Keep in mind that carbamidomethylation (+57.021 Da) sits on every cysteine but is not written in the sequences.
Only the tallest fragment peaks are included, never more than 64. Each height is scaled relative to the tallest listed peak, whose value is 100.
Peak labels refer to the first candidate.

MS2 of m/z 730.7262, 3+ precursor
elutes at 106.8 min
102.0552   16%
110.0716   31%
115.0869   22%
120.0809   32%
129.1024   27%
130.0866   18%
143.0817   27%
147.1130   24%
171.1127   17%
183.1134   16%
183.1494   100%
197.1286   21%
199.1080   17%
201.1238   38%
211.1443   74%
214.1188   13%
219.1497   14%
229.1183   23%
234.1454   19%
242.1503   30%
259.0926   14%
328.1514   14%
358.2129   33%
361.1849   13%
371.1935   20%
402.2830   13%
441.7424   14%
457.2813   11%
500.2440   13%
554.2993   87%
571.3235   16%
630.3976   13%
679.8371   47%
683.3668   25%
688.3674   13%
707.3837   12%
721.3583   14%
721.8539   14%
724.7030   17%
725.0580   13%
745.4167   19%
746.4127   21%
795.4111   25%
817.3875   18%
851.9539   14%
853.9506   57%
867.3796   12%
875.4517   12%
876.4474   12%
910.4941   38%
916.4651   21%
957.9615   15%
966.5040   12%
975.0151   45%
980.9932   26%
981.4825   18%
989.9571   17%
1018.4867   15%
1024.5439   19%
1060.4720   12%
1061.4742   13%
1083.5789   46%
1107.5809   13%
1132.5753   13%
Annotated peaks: 147.1130 -> y1 +K, 402.2830 -> y3 +RV, 630.3976 -> y5 +LD, 745.4167 -> y6 +D, 441.7424 -> y7^2 +H, 554.2993 -> y9^2 +PQ, 746.4127 -> y12^2 +LRD, 853.9506 -> y14^2 +SQ, 910.4941 -> y15^2 +L, 975.0151 -> y16^2 +E, 1024.5439 -> y17^2 +V, 683.3668 -> y17^3, 143.0817 -> b2 +AA, 242.1503 -> b3 +V, 371.1935 -> b4 +E, 1083.5789 -> b10, 129.1024 -> y1-H2O, 130.0866 -> y1-NH3, 966.5040 -> y16-NH3^2, 115.0869 -> a2, 725.0580 -> prec-NH3^3, 171.1127 -> internal-AV, 183.1134 -> internal-LS-H2O, 201.1238 -> internal-LS, 229.1183 -> internal-VE, 500.2440 -> internal-DLDR, 102.0552 -> imm. E, 110.0716 -> imm. H
Likeliest peptide: AAVELSQLRDPQHDLDRVK
Reliability: 0.99
Elemental formula: C93H156N30O31; Calculated mass: 2189.1553 Da; Mass error: +0.7 ppm; Matched intensity: 49%; Observed mass: 2189.157 Da

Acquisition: Sample species: Homo sapiens. Sample details: method: Q Exactive, LC-MS/MS. The experiment used HCD for fragmentation.